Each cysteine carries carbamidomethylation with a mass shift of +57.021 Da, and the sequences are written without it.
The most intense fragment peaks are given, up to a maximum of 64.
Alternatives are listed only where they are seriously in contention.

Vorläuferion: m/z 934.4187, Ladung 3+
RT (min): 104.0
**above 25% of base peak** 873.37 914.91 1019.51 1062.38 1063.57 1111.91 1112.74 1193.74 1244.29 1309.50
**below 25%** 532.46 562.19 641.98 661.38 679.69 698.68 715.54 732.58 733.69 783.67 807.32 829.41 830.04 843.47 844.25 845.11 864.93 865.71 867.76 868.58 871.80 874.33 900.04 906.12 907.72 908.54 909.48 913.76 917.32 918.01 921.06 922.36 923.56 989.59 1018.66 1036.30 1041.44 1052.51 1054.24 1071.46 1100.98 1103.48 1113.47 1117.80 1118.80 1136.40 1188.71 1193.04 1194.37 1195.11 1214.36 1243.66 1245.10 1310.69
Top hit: unidentified
Precursor neutral mass: 2800.234 Da

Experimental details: Organism(s): Mus musculus. The protein sample was treated with trypsin for digestion. Acquisition was done on LTQ Orbitrap Elite. The fragment scans are low resolution (about ±0.5 m/z).